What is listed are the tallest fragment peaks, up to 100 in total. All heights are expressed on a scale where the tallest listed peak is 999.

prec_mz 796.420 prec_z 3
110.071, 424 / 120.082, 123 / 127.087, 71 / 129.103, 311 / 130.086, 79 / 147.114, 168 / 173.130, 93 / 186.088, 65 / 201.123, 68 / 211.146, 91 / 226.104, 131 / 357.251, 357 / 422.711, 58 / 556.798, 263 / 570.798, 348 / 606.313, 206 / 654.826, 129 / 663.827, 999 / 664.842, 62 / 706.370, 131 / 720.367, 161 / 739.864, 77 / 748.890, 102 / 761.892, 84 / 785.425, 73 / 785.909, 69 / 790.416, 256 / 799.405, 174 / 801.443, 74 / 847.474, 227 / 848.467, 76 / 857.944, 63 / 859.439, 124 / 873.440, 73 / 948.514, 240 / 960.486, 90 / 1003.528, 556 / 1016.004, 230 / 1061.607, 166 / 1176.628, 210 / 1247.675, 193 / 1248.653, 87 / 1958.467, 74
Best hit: LGIRDVFSDHADLTGFTGQPLK
Conf.: fairly confident
Alternatives: nothing close
Mods: none | Formula: C107H167N29O33 | Theoretical neutral mass: 2386.2281 Da | Measured neutral mass: 2386.238 Da
Fragment ions: immonium H 110.071; immonium F 120.082; y1-H2O+ 129.103; y1-NH3+ 130.086; y1+ 147.114; internal GQ 186.088; internal PL 211.146; y3+ 357.251; b10++ 570.798; b11++ 606.313; b12-H2O++ 654.826; b12++ 663.827; b13++ 720.367; b14-H2O++ 761.892; precursor-H2O+++ 790.416; b15++ 799.405; y8+ 847.474; y9+ 948.514; b9+ 1003.528; b19++ 1016.004; y10+ 1061.607; y11+ 1176.628; y12+ 1247.675

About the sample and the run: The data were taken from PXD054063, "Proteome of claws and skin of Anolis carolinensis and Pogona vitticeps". The study covers Anolis carolinensis and Pogona vitticeps. The sample: material: back skin. Digestion of the proteins employed trypsin. MS/MS on Orbitrap Exploris 480, fragmentation by HCD.